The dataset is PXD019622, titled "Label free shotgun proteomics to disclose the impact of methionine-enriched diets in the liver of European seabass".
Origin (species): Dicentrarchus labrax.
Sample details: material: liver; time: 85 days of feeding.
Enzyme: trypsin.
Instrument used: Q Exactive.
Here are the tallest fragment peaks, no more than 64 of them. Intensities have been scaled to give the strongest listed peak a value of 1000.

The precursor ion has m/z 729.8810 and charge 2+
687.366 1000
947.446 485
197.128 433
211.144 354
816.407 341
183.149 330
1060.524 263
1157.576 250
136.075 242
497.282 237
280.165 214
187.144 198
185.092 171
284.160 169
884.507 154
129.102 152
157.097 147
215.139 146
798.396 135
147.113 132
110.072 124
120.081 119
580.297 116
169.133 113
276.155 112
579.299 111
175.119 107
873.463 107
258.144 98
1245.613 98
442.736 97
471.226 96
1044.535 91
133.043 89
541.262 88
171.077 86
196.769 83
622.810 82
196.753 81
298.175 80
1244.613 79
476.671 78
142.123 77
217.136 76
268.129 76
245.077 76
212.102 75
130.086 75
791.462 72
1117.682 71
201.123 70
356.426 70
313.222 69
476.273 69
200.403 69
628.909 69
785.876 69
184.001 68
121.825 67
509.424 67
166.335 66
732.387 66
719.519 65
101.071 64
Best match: ITSPLMEPNSIEK
Assignment confidence: very high, 99%
Modifications: none
Chemical formula: C63H107N15O22S
Source protein: Proteasome subunit alpha type (psma5, A0A8P4KFC5)
Location: 54-66
Protein's organism: Dicentrarchus labrax
Assignments: 147.11 (y1), 276.16 (y2), 476.27 (y4), 687.37 (y6), 816.41 (y7), 947.45 (y8), 1060.52 (y9), 1157.58 (y10), 579.30 (y10++), 1244.61 (y11), 622.81 (y11++), 215.14 (b2), 129.10 (y1-H2O), 130.09 (y1-NH3), 258.14 (y2-H2O), 798.40 (y7-H2O), 197.13 (b2-H2O), 284.16 (b3-H2O), 187.14 (a2), 157.10 (internal SP-CO), 183.15 (internal PL-CO), 185.09 (internal SP), 201.12 (internal SI), 211.14 (internal PL), 212.10 (internal PN), 280.17 (internal SPL-H2O), 298.18 (internal SPL), 471.23 (internal PLME), 541.26 (internal PNSIE), 1245.61 (y11 isotope)